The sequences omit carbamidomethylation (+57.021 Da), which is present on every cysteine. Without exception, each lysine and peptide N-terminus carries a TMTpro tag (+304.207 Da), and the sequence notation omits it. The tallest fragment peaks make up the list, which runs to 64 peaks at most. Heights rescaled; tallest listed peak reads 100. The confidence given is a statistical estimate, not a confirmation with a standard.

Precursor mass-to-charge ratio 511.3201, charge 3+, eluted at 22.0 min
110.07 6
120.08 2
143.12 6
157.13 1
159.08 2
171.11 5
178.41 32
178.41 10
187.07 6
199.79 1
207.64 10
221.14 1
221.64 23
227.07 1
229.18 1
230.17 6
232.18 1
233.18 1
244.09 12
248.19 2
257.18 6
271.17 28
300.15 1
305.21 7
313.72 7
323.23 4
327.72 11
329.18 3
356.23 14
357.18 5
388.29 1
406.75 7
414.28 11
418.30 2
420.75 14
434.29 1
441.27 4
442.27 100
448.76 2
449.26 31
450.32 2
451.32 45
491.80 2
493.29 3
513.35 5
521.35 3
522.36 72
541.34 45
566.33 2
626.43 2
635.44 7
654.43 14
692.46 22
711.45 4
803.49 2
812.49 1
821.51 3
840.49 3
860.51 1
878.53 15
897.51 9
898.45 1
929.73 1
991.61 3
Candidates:
  HVLGEGLAK, probability 99%
Modifications: only the fixed ones
Calculated mass: 1530.9379 Da
Error: +0.4 ppm
Matched intensity: 81%
Bonds covered: 8 of 8
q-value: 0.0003
Protein: Probable helicase with zinc finger domain (HELZ, P42694)
Position in protein: 82-90
Observed mass: 1530.938 Da
Marked peaks: 110.07 (imm H); 143.12 (internal LG-CO); 159.08 (internal GE-CO); 171.11 (internal LG); 187.07 (internal GE); 221.64 (b(1)^2+); 244.09 (internal GEG); 271.17 (b(2)^2+); 300.15 (internal LGE); 305.21 (cleaved tag); 327.72 (b(3)^2+); 356.23 (b(4)^2+); 357.18 (internal LGEG); 414.28 (a(1)); 420.75 (b(5)^2+); 434.29 (y(1)-NH3); 442.27 (b(1)); 449.26 (b(6)^2+); 451.32 (y(1)); 513.35 (a(2)); 522.36 (y(2)); 541.34 (b(2)); 626.43 (a(3)); 635.44 (y(3)); 654.43 (b(3)); 692.46 (y(4)); 711.45 (b(4)); 803.49 (y(5)-H2O); 812.49 (a(5)); 821.51 (y(5)); 840.49 (b(5)); 860.51 (y(6)-H2O); 878.53 (y(6)); 897.51 (b(6)); 991.61 (y(7))

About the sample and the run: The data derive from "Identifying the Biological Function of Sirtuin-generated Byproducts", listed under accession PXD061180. Sample source (organism): Homo sapiens. Experimental condition: strain: HCT116; material: cell lysate; extract: soluble fraction after 48-58 °C heat gradient; multiplexed treatments: water control, O-acetyl-ADP-ribose, ADP-ribose, nicotinamide, NAD, AMP (1 mM each). Proteins were digested with trypsin. MS2 spectra: HCD, acquired on Orbitrap Fusion Lumos.